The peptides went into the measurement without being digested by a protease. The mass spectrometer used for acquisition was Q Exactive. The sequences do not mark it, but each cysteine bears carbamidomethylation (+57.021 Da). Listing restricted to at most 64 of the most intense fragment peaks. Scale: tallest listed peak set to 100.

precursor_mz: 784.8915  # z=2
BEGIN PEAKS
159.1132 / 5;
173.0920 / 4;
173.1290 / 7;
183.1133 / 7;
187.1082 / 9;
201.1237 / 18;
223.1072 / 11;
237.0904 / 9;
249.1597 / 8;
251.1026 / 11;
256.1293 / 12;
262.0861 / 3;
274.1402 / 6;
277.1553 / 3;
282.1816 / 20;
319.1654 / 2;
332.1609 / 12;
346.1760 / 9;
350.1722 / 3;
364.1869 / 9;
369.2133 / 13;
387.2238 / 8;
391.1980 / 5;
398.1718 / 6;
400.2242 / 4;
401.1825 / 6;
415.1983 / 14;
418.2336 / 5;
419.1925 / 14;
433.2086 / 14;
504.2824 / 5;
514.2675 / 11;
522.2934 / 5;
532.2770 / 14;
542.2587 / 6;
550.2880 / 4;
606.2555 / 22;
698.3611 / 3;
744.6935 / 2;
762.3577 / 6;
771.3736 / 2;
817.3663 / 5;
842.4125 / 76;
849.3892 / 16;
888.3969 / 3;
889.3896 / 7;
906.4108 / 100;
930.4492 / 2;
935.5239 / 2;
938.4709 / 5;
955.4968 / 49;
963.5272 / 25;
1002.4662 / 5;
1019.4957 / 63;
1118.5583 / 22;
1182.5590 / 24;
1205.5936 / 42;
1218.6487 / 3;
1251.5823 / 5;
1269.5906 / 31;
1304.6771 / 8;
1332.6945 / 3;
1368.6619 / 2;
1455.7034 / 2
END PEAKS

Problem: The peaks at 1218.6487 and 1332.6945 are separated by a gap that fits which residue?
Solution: The distance between the peaks is 114.0458, which fits the residue mass of asparagine (N), 114.0429.

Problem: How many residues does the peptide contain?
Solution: Number of residues: 15.

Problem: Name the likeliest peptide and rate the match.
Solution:
  LSVSYIGSRPASNM[Oxidation]A	very strong, 99%

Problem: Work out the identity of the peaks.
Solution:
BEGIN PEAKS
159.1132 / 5 [int. SV-CO];
173.0920 / 4 [y2-CH4SO];
173.1290 / 7 [a2];
183.1133 / 7 [b2-H2O];
187.1082 / 9 [int. SV];
201.1237 / 18 [b2];
223.1072 / 11 [int. SY-CO];
237.0904 / 9 [y2];
249.1597 / 8 [int. YI-CO];
251.1026 / 11 [int. SY];
256.1293 / 12 [int. PAS];
262.0861 / 3 [int. NM[Oxidation]];
274.1402 / 6 [int. SVS];
277.1553 / 3 [int. YI];
282.1816 / 20 [b3-H2O];
319.1654 / 2 [?];
332.1609 / 12 [int. VSY-H2O];
346.1760 / 9 [int. SYI-H2O];
350.1722 / 3 [int. VSY];
364.1869 / 9 [int. SYI];
369.2133 / 13 [b4-H2O];
387.2238 / 8 [b4];
391.1980 / 5 [?];
398.1718 / 6 [?];
400.2242 / 4 [?];
401.1825 / 6 [?];
415.1983 / 14 [?];
418.2336 / 5 [?];
419.1925 / 14 [?];
433.2086 / 14 [?];
504.2824 / 5 [?];
514.2675 / 11 [?];
522.2934 / 5 [a5];
532.2770 / 14 [b5-H2O];
542.2587 / 6 [y6-CH4SO];
550.2880 / 4 [b5];
606.2555 / 22 [y6];
698.3611 / 3 [y7-CH4SO];
744.6935 / 2 [?];
762.3577 / 6 [y7];
771.3736 / 2 [?];
817.3663 / 5 [?];
842.4125 / 76 [y9-CH4SO];
849.3892 / 16 [y8];
888.3969 / 3 [y9-H2O];
889.3896 / 7 [y9-NH3];
906.4108 / 100 [y9];
930.4492 / 2 [?];
935.5239 / 2 [?];
938.4709 / 5 [?];
955.4968 / 49 [y10-CH4SO];
963.5272 / 25 [b9];
1002.4662 / 5 [y10-NH3];
1019.4957 / 63 [y10];
1118.5583 / 22 [y11-CH4SO];
1182.5590 / 24 [y11];
1205.5936 / 42 [y12-CH4SO];
1218.6487 / 3 [b12];
1251.5823 / 5 [y12-H2O];
1269.5906 / 31 [y12];
1304.6771 / 8 [?];
1332.6945 / 3 [b13];
1368.6619 / 2 [y13];
1455.7034 / 2 [y14]
END PEAKS

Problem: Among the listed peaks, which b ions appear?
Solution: b2, b4, b5, b9, b12 and b13.

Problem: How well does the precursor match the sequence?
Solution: Computed m/z 784.8905, giving +1.3 ppm error.